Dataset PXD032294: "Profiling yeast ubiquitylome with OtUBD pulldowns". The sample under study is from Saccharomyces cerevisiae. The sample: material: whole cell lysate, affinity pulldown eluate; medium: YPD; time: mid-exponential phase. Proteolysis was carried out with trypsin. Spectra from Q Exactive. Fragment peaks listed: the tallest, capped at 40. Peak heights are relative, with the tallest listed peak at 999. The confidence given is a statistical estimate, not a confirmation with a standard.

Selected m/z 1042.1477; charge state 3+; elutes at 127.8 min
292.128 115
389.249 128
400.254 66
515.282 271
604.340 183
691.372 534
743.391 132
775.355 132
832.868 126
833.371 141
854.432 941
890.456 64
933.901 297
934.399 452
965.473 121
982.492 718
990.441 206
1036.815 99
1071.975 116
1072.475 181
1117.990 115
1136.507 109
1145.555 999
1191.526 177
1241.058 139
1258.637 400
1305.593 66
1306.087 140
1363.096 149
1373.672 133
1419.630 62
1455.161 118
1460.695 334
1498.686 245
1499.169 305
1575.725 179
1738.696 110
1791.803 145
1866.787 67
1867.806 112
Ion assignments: 292.128 int(YQ), 389.249 y3, 400.254 b4, 515.282 b5, 604.340 y5, 691.372 y6, 743.391 b7, 775.355 b14²⁺, 832.868 b15²⁺, 833.371 b15²⁺ 13C, 854.432 y7, 890.456 b8, 933.901 b17²⁺, 934.399 b17²⁺ 13C, 965.473 y8-NH3, 982.492 y8, 990.441 b18²⁺, 1071.975 b19²⁺, 1072.475 b19²⁺ 13C, 1117.990 y19²⁺, 1145.555 y9, 1191.526 y20²⁺, 1241.058 y21²⁺, 1258.637 y10, 1363.096 y23²⁺, 1373.672 y11, 1419.630 y24²⁺, 1455.161 y25²⁺, 1460.695 y12, 1575.725 y13, 1791.803 y15, 1866.787 b17, 1867.806 b17 13C
Proposed peptide: KSALDEVFGRDDTDDSDIYQYSSQTLR
Confidence: almost certain
Elemental formula: C132H202N36O52
Calculated monoisotopic mass: 3123.4269 Da
Mass error: -1.8 ppm
Matched intensity: 88%
Cleavages seen: 18 of 26
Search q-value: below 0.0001
Observed mass: 3123.421 Da